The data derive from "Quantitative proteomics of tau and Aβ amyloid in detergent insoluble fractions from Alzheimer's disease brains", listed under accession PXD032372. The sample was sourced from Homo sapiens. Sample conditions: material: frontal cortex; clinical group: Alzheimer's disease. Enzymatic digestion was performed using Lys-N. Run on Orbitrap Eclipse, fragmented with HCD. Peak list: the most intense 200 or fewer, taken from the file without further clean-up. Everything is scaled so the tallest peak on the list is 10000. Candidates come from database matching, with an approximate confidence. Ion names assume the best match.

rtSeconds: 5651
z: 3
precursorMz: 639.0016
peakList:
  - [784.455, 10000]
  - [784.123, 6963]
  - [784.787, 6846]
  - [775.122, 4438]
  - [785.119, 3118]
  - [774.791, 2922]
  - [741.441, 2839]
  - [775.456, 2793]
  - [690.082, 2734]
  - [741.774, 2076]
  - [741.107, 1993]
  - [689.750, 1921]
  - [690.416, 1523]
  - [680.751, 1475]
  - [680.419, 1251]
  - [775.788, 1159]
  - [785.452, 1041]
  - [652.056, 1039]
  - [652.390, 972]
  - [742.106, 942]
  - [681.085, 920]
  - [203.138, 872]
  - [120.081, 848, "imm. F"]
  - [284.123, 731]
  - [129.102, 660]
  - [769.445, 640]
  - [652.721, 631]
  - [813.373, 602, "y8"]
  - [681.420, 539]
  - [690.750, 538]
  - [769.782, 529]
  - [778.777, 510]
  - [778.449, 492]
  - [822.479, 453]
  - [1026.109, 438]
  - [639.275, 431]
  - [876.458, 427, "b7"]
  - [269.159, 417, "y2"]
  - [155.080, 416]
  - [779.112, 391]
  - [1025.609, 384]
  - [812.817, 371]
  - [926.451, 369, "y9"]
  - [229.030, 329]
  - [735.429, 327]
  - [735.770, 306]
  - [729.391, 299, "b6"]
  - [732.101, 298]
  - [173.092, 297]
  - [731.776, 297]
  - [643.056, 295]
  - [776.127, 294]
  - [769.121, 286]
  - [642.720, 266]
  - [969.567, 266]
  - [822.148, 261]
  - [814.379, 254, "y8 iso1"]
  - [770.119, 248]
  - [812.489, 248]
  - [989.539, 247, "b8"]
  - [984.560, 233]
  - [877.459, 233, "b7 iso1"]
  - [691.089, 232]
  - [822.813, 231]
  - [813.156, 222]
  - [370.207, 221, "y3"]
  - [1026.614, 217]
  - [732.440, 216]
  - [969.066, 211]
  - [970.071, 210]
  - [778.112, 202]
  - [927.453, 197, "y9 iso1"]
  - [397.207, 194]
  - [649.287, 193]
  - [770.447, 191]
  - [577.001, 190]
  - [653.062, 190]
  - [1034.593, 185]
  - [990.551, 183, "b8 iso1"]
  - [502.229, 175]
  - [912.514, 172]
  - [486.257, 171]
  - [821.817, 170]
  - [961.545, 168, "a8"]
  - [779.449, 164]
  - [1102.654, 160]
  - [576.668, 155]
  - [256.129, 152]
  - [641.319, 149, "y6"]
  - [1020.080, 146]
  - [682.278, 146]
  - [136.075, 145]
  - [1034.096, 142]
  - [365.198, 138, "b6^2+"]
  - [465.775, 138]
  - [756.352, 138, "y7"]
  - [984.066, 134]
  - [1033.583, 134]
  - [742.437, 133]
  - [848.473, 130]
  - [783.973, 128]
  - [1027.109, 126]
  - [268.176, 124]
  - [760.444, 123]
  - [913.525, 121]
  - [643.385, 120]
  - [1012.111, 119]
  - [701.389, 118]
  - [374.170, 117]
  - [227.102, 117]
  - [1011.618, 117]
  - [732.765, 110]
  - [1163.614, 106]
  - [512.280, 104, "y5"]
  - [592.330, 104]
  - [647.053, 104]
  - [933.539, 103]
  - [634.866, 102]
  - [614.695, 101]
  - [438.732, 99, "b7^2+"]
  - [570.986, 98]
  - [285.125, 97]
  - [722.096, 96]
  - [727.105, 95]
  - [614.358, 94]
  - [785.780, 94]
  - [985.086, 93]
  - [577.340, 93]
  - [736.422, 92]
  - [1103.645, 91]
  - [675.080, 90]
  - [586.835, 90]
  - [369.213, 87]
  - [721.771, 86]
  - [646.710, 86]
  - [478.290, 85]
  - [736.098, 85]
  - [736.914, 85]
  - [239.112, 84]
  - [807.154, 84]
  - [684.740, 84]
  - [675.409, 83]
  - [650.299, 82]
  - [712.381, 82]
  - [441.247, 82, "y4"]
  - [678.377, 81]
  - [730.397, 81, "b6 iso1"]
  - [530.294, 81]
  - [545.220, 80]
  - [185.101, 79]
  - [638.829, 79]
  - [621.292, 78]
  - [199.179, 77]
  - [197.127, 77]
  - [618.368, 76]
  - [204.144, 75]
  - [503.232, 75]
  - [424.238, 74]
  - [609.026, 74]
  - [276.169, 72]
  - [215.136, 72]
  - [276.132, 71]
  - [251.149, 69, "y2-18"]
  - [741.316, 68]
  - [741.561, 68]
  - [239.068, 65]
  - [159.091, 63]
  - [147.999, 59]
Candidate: KVPEFQFLIGDEAATHL (high)
Precursor error: -3.0 ppm | Intensity explained: 6% | Bonds covered: 10 of 16 | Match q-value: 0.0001 | Protein: Mannose-6-phosphate isomerase (MPI, P34949) | Location: 163-179 | Taxon: Homo sapiens | Neutral mass: 1913.983 Da